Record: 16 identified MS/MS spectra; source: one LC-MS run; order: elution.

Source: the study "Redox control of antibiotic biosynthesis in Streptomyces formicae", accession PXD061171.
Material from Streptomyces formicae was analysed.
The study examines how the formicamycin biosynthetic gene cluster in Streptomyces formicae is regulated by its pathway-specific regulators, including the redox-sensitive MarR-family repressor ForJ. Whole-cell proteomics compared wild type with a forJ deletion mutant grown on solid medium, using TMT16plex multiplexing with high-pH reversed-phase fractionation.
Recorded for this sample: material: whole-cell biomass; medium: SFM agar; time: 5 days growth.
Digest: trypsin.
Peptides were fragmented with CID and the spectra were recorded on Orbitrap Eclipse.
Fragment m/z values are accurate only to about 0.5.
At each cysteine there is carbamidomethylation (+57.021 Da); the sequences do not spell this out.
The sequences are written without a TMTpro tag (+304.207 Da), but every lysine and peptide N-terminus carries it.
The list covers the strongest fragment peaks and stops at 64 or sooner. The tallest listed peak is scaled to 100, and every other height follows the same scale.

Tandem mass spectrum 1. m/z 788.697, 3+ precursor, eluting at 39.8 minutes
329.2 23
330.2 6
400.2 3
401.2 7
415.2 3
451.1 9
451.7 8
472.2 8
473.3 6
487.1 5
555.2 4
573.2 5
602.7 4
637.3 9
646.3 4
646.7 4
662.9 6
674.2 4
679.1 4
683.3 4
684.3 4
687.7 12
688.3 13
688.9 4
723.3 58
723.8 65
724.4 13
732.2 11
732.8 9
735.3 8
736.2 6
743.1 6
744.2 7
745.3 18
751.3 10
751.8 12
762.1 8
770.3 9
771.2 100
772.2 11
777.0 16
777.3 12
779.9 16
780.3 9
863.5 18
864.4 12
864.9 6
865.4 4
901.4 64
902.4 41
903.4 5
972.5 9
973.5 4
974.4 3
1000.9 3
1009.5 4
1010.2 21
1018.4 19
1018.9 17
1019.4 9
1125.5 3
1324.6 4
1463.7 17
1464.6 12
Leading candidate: GSTSPEPEDSTAPSDDSAPGR
Est. probability: 90%
Fragment assignments:
mz,ion
329.2,y3+
400.2,y4+
451.1,y9++
637.3,b4+
646.3,b10++
687.7,b11-H2O++
723.3,b12-H2O++
732.2,b12++
751.8,y15++
863.5,b6+
901.4,y9+
902.4,y9+ isotope
972.5,y10+
973.5,y10+ isotope
1009.5,b18-H2O++
1018.4,b18++
1463.7,b12+
1464.6,b12+ isotope

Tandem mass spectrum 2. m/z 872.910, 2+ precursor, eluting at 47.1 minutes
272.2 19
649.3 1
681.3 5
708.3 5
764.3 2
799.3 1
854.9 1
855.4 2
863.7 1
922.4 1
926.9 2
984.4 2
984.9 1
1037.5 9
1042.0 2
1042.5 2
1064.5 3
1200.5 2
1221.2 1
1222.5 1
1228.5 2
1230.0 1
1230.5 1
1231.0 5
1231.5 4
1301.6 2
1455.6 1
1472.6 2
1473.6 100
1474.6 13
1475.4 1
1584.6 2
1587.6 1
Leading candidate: CTDQIDYTGDPR
Est. probability: 99%
Fragment assignments:
mz,ion
272.2,y2+
681.3,b3+
708.3,y6+
922.4,b5+
1037.5,b6+
1064.5,y9+
1200.5,b7+
1301.6,b8+
1455.6,b10-H2O+
1473.6,b10+
1474.6,b10+ isotope

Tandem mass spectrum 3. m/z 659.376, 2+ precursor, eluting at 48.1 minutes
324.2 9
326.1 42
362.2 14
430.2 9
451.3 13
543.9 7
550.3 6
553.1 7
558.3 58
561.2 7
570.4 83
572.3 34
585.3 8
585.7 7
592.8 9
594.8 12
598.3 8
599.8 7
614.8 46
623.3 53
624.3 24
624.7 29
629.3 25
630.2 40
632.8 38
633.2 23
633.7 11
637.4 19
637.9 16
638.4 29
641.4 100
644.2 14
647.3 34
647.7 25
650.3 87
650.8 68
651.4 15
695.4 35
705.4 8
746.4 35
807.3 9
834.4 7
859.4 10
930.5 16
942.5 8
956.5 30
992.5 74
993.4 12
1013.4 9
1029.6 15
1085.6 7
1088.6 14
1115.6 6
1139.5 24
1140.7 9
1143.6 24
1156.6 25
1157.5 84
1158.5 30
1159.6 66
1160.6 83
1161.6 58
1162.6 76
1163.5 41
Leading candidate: GPTGEIAVNR
Est. probability: 90%
Fragment assignments:
mz,ion
362.2,b1+
430.2,y8++
572.3,y5+
650.3,p-H2O++
746.4,b5+
859.4,y8+ or b6+
930.5,b7+
956.5,y9+
1029.6,b8+
1115.6,a9+
1143.6,b9+

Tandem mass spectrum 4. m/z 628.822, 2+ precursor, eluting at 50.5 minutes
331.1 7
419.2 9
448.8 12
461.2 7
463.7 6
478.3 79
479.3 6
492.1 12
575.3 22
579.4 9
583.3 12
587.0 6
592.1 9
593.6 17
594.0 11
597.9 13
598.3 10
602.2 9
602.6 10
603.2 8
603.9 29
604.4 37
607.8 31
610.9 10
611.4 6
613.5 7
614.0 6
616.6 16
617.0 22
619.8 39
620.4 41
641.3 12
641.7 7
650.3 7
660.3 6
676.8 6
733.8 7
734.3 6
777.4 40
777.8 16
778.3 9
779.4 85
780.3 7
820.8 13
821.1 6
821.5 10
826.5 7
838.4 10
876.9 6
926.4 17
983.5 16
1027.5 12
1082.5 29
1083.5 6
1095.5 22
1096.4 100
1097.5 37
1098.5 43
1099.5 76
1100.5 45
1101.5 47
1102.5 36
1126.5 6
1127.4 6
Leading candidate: NCAEFGVR
Est. probability: 99%
Fragment assignments:
mz,ion
331.1,y3+
419.2,b1+
461.2,y4-NH3+
478.3,y4+
479.3,y4+ isotope
579.4,b2+
619.8,p-H2O++
650.3,b3+
660.3,y6-H2O+
779.4,b4+
780.3,b4+ isotope
838.4,y7+
926.4,b5+
983.5,b6+
1082.5,b7+
1083.5,b7+ isotope

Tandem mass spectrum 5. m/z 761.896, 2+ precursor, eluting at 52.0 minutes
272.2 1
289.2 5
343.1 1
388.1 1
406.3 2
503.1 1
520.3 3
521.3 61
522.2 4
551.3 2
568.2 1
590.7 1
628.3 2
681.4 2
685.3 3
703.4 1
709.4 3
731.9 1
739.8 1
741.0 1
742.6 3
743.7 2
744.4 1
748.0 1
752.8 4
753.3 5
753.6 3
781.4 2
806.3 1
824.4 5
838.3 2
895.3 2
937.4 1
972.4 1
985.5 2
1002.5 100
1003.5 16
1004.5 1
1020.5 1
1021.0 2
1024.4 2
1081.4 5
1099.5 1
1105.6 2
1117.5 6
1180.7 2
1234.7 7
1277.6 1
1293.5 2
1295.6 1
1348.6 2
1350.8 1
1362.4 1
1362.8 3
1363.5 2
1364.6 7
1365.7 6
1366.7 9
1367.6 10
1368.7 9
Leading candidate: TDPYGGPLENR
Est. probability: 99%
Fragment assignments:
mz,ion
289.2,y2+
406.3,b1+
521.3,b2+
522.2,b2+ isotope
685.3,y6+
752.8,p-H2O++
895.3,b6+
1002.5,y9+
1003.5,y9+ isotope
1105.6,b8+
1117.5,y10+
1234.7,b9+
1348.6,b10+

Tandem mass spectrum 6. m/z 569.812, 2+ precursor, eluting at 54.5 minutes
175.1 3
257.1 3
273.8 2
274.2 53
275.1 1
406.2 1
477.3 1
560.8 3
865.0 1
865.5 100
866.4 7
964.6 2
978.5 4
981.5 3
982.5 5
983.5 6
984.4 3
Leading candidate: TAWSDVR
Est. probability: 98%
Fragment assignments:
mz,ion
175.1,y1+
257.1,y2-NH3+
274.2,y2+
406.2,b1+
477.3,b2+
560.8,p-H2O++
865.5,b5+
866.4,b5+ isotope
964.6,b6+

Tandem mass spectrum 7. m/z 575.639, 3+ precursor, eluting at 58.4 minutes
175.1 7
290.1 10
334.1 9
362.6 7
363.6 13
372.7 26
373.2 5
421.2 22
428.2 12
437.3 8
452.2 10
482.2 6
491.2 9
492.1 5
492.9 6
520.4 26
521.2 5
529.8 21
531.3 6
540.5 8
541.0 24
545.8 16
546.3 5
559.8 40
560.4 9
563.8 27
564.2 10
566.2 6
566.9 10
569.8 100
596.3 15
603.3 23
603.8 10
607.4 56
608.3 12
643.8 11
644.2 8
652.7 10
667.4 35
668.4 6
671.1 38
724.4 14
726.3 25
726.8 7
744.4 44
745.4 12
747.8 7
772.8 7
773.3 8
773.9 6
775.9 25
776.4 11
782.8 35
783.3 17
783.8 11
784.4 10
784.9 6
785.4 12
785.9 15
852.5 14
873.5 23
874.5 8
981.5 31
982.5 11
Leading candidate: FSGAGQEHSVFVR
Est. probability: 99%
Fragment assignments:
mz,ion
175.1,y1+
372.7,y6++
421.2,y3+
437.3,y7++
452.2,b1+
482.2,b7-H2O++
491.2,b7++
520.4,y4+
521.2,y4+ isotope
529.8,y9++
559.8,b8++
569.8,p-H2O+++
596.3,b3+
603.3,b9++
607.4,y5+
608.3,y5+ isotope
643.8,b10-H2O++
652.7,b10++
667.4,b4+
668.4,b4+ isotope
724.4,b5+
726.3,b11++
744.4,y6+
745.4,y6+ isotope
775.9,b12++
852.5,b6+
873.5,y7+
874.5,y7+ isotope
981.5,b7+
982.5,b7+ isotope

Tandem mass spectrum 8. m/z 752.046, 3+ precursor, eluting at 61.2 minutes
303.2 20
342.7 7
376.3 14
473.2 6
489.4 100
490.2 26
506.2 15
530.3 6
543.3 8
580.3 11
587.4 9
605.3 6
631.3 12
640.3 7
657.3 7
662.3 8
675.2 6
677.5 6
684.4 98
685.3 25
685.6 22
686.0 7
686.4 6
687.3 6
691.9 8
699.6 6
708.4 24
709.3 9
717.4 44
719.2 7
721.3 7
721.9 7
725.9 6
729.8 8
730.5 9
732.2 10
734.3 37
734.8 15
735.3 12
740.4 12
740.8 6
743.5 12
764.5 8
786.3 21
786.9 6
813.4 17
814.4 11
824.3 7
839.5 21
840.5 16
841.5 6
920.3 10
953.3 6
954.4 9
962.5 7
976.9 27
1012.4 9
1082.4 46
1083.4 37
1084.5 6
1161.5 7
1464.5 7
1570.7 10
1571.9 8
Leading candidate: ALPPGVGGDEDEEPGGGIAGR
Est. probability: 99%
Fragment assignments:
mz,ion
303.2,y3+
342.7,y8++
376.3,b1+
473.2,y5+
489.4,b2+
490.2,b2+ isotope
530.3,y6+
587.4,y7+
684.4,y8+
685.3,y8+ isotope
708.4,y15++
721.9,b12++
740.4,b5+
786.3,y17++ or b13++
813.4,y9+
814.4,y9+ isotope
839.5,b6+
920.3,b17++
976.9,b18++
1012.4,b19++
1570.7,b13+
1571.9,b13+ isotope

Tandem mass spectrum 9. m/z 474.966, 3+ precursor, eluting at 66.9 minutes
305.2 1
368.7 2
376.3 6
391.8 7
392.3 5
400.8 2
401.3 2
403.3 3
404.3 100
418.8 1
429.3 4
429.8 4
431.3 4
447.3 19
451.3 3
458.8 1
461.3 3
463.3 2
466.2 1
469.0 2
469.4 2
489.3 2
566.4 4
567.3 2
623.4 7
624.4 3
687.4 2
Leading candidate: LAPTLGDK
Est. probability: 90%
Fragment assignments:
mz,ion
391.8,b5-H2O++
400.8,b5++
429.3,b6++
451.3,y1+
461.3,a2+
489.3,b2+
566.4,y2+
567.3,y2+ isotope
623.4,y3+
624.4,y3+ isotope
687.4,b4+

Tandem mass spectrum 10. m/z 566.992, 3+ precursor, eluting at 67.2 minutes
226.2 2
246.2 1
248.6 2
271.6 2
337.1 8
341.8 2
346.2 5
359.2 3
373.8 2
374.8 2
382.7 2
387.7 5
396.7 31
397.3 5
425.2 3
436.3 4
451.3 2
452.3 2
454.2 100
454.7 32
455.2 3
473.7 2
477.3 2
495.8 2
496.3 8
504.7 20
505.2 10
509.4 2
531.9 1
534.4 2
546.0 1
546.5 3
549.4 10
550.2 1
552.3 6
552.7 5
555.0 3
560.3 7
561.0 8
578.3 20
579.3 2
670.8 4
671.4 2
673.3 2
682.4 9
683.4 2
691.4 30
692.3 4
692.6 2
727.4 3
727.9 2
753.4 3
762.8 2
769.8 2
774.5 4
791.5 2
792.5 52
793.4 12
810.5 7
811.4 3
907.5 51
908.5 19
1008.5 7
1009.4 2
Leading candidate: ATTITPGAWHLAR
Est. probability: 99%
Fragment assignments:
mz,ion
359.2,y3+
396.7,b5++ or y7-H2O++
454.2,y8++
473.7,b7++
477.3,b2+
496.3,y4+
504.7,y9++
552.3,y10-H2O++
560.3,b3-H2O+
561.0,p-H2O+++
578.3,b3+
579.3,b3+ isotope
670.8,b10++
682.4,y5+
683.4,y5+ isotope
691.4,b4+
692.3,b4+ isotope
727.4,b11++
753.4,y6+
774.5,b5-H2O+
792.5,b5+
793.4,b5+ isotope
810.5,y7+
811.4,y7+ isotope
907.5,y8+
908.5,y8+ isotope
1008.5,y9+
1009.4,y9+ isotope

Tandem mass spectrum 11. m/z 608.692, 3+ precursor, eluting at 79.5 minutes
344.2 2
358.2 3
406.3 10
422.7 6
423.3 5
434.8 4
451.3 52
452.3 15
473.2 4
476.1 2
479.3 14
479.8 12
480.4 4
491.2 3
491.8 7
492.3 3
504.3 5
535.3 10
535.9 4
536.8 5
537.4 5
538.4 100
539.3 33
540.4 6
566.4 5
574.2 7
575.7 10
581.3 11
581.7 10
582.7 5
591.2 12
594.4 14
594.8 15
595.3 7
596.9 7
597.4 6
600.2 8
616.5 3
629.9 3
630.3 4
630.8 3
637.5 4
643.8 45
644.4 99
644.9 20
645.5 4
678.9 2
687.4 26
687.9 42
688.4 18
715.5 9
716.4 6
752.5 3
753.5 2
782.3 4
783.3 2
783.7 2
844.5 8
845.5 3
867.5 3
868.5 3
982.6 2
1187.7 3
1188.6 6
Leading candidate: TPLVELDDVSK
Est. probability: 99%
Fragment assignments:
mz,ion
406.3,b1+
422.7,b5++
451.3,y1+
452.3,y1+ isotope
479.3,b6++
536.8,b7++
538.4,y2+
539.3,y2+ isotope
594.4,b8++
616.5,b3+
637.5,y3+
644.4,b9++
687.4,b10++
715.5,b4+
752.5,y4+
844.5,b5+
845.5,b5+ isotope
867.5,y5+
1187.7,b8+

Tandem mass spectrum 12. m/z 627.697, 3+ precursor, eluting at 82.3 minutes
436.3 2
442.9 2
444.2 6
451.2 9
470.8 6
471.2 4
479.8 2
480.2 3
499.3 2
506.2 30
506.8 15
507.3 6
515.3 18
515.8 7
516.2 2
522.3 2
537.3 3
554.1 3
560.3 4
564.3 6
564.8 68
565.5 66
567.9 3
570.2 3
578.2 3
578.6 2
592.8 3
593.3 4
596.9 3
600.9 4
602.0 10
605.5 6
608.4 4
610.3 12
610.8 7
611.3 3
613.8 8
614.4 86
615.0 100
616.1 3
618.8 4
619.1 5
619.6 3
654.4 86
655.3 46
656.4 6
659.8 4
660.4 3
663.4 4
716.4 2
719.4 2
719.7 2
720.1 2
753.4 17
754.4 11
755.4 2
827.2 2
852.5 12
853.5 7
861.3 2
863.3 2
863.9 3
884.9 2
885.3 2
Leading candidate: VPIADASAVVPLPDGR
Est. probability: 90%
Fragment assignments:
mz,ion
444.2,y4+
506.2,y10++ or b8-H2O++
515.3,b8++
564.8,b9++
614.4,b10++ or b3+
654.4,y6+
655.3,y6+ isotope
753.4,y7+
852.5,y8+

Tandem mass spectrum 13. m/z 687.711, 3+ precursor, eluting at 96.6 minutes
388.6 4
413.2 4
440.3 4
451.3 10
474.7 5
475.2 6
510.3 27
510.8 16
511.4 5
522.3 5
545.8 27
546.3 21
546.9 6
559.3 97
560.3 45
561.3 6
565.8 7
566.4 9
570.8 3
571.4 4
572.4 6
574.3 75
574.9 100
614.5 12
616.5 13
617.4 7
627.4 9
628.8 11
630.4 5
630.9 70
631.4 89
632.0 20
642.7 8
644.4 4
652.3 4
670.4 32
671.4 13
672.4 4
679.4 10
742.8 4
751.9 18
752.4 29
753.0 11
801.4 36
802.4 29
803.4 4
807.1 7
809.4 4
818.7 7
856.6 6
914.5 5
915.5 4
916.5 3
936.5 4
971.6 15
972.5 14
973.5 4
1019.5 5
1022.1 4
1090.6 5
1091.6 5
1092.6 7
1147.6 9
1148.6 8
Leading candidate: VLVCGDAAGLLEPWTR
Est. probability: 90%
Fragment assignments:
mz,ion
510.3,b7++
545.8,b8++
559.3,y4+
560.3,y4+ isotope
574.3,b9++
616.5,b3+
617.4,b3+ isotope
630.9,b10++
670.4,y5-H2O+
671.4,y5-H2O+ isotope
751.9,b12++
801.4,y6+
914.5,y7+
971.6,y8+
1019.5,b7+
1090.6,b8+
1147.6,b9+
1148.6,b9+ isotope

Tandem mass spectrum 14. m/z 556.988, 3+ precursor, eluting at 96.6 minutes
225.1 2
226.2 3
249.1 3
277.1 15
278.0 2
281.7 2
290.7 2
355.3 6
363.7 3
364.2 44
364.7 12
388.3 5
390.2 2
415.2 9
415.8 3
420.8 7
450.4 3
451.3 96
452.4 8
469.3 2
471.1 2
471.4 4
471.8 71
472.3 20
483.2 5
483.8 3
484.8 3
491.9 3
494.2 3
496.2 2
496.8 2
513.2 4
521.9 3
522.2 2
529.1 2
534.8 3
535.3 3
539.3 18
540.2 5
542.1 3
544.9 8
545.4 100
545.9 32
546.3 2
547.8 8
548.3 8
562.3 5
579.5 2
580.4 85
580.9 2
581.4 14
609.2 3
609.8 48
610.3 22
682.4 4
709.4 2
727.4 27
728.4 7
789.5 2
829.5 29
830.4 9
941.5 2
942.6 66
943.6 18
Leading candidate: YVDFLFEK
Est. probability: 99%
Fragment assignments:
mz,ion
226.2,y1++
364.2,y3++
415.2,b4++
420.8,y4++
451.3,y1+
452.4,y1+ isotope
471.8,b5++
494.2,y5++
545.4,b6++
562.3,y2-H2O+
580.4,y2+
609.8,b7++
682.4,b3+
727.4,y3+
728.4,y3+ isotope
829.5,b4+
830.4,b4+ isotope
942.6,b5+
943.6,b5+ isotope

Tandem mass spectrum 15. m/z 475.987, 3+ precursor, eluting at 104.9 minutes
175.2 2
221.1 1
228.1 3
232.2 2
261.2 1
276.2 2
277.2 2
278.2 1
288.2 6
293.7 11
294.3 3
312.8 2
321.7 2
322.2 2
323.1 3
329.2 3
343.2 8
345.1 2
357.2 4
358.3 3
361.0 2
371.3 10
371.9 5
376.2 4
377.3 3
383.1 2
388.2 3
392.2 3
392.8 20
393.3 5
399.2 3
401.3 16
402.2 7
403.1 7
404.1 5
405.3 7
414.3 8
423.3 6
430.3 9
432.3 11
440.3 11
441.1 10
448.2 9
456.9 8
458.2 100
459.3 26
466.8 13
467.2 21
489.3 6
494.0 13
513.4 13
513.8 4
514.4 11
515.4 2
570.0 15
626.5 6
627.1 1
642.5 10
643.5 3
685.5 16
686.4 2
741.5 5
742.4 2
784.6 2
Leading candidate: ALPVVQLILR
Est. probability: 90%
Fragment assignments:
mz,ion
175.2,y1+
288.2,y2+
321.7,y5++
371.3,y6++
376.2,b1+
392.8,b5++
401.3,y3+
456.9,b6++
489.3,b2+
513.4,b7++
570.0,b8++
626.5,b9++
642.5,y5+
643.5,y5+ isotope
685.5,b4+
686.4,b4+ isotope
741.5,y6+
742.4,y6+ isotope
784.6,b5+

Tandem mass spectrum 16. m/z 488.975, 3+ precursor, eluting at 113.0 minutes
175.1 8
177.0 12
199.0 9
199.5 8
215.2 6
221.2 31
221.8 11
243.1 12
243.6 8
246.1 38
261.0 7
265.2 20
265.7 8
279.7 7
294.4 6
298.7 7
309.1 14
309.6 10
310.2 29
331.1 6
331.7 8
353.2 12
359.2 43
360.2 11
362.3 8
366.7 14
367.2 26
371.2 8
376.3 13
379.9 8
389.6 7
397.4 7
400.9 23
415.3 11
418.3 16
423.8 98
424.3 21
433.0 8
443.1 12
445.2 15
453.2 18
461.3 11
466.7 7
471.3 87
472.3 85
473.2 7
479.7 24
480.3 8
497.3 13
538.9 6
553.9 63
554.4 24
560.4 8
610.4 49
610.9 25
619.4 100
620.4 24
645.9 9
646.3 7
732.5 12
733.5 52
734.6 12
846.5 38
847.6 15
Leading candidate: LSDLLFILAR
Est. probability: 99%
Fragment assignments:
mz,ion
175.1,y1+
246.1,y2+
310.2,y5++
359.2,y3+
360.2,y3+ isotope
366.7,y6++
418.3,b1+
472.3,y4+
473.2,y4+ isotope
497.3,b6++
553.9,b7++
610.4,b8++
619.4,y5+
645.9,b9++
732.5,y6+
733.5,b4+
734.6,b4+ isotope
846.5,b5+
847.6,b5+ isotope